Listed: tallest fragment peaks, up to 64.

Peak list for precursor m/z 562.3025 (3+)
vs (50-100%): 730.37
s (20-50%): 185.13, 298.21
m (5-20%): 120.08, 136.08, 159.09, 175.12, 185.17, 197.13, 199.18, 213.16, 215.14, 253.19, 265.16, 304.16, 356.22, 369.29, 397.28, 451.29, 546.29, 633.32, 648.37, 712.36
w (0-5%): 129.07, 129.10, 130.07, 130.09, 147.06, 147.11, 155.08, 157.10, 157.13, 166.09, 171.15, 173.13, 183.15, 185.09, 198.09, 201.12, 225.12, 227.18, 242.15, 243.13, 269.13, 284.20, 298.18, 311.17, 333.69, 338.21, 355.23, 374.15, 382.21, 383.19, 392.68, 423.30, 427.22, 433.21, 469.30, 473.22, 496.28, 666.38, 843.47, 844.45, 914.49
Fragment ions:
730.37,y6
185.13,int(AL)
633.32,y5
175.12,y1
304.16,y2
215.14,a2
712.36,y6-H2O
451.29,b4-H2O
546.29,y4
356.22,b3
199.18,int(IL-CO)
843.47,y7
243.13,b2
338.21,b3-H2O
433.21,y3
227.18,int(IL)
185.09,int(PS)
157.13,int(AL-CO)
298.18,int(LPS)
242.15,int(IQ)
201.12,int(SL)
469.30,b4
157.10,int(PS-CO)
225.12,b2-H2O
355.23,int(LIQ)
173.13,int(SL-CO)
914.49,y8
374.15,int(QC(+71.04)A)
Best candidate: EILIQC(+71.04)ALPSLEER
Confidence: 75%
Lower-ranked matches: other (25%)

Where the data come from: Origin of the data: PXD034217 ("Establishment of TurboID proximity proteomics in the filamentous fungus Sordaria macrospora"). Sample: Sordaria macrospora. Sample details: material: mycelium; medium: Sordaria Westergaard's medium with 50 nM biotin and 40 mg/L arginine; time: 4 days growth; treatment: biotin boost 10 µM, 30 min; extract: biotin affinity purification (Strep-Tactin). The protease used was trypsin. The measurements were made on Q Exactive HF. Where isotope peaks gave a fragment's charge, it was converted to its singly charged m/z.